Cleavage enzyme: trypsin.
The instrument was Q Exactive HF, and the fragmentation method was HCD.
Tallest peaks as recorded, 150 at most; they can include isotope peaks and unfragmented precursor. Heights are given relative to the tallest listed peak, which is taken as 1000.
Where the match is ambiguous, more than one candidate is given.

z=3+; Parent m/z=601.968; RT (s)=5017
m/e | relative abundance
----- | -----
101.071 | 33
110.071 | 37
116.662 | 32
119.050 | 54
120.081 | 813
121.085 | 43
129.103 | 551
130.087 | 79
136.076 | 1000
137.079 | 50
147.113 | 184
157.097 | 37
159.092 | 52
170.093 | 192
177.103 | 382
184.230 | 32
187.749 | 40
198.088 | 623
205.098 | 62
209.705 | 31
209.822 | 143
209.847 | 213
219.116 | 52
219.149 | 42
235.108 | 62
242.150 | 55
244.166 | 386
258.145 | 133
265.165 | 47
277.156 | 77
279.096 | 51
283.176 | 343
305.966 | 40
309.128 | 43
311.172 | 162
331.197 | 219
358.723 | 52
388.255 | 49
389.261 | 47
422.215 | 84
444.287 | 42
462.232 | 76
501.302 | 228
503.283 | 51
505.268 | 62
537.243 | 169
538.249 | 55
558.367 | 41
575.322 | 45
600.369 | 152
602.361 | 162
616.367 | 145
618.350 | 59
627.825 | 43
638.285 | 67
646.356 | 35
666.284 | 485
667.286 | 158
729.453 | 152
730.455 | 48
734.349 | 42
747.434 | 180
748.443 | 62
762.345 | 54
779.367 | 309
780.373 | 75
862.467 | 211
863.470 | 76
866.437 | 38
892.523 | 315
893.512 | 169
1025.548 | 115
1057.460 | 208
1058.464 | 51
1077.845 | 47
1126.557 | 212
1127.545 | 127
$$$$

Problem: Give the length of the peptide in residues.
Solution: Peptide length = 16 residues.

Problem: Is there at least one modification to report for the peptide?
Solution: Modifications to report: none.

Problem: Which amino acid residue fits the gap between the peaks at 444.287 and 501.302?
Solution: Gap: 57.015 | Match: glycine (G) | Residue mass: 57.021

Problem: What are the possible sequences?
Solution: HGNIDELYDFVGLSPK (confidence 0.99)

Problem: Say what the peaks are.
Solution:
136.08	Imm-Y
120.08	Imm-F
129.10	y1-H2O
666.28	b6
244.17	y2
779.37	b7
501.30	y5
331.20	y3
862.47	y8
1057.46	b9
147.11	y1
747.43	y7
537.24	b5
667.29	b6 isotope
258.15	GLS internal
422.22	b4
130.09	y1-NH3
277.16	LY internal
863.47	y8 isotope
780.37	b7 isotope
638.29	a6
748.44	y7 isotope
538.25	b5 isotope
242.15	y5-H2O²⁺
762.35	b7-NH3
1058.46	b9 isotope
279.10	YD internal
137.08	Imm-Y isotope
121.09	Imm-F isotope
309.13	b3
444.29	y4
157.10	y3-H2O²⁺
110.07	Imm-H

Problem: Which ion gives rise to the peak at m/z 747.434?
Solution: Peak at m/z 747.434, assigned y7: the last 7 residues (FVGLSPK), charge 1+.

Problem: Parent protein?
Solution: 1-deoxy-D-xylulose-5-phosphate synthase (dxs, Q18B68), residues 594 to 609.

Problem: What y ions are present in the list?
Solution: y1, y2, y3, y4, y5, y7 and y8.